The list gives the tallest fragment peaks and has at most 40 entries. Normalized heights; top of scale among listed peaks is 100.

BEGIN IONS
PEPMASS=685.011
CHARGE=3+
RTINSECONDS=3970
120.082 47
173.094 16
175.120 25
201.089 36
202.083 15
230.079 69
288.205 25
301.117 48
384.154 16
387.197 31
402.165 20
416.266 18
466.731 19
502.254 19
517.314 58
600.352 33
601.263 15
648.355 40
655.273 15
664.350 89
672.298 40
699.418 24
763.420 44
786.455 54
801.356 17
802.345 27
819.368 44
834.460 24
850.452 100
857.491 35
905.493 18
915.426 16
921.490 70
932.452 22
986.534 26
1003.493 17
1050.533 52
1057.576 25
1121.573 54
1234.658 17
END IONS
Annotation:
y(1): 175.120
y(2): 288.205
y(3): 416.266
y(4): 517.314
y(5): 664.350
y(6): 763.420
y(7): 850.452
y(8): 921.490
y(9): 1050.533
y(10): 1121.573
y(11): 1234.658
b(2): 230.079
b(3): 301.117
b(4): 402.165
b(6): 601.263
b(7): 672.298
b(8): 819.368
b(9): 932.452
b(10): 1003.493
y(5)-CH4SO: 600.352
y(6)-CH4SO: 699.418
y(7)-CH4SO: 786.455
y(8)-CH4SO: 857.491
y(9)-CH4SO: 986.534
y(10)-CH4SO: 1057.576
b(4)-H2O: 384.154
b(7)-NH3: 655.273
b(8)-H2O: 801.356
b(8)-NH3: 802.345
b(9)-NH3: 915.426
a(2): 202.083
internal-AT: 173.094
internal-AE: 201.089
Imm-F: 120.082
Interpretation: NDATAQAFLAEASVM[Oxidation]TQLR - secure
Formula: C86H141N25O31S; Theoretical neutral mass: 2051.9946 Da; Bonds covered: 16 of 18; Observed mass: 2052.011 Da; Stretches of unproven order: N1-D2, A5-Q6

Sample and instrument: Organism(s): Homo sapiens. The protein sample was treated with trypsin for digestion. Precursor fragmentation: HCD.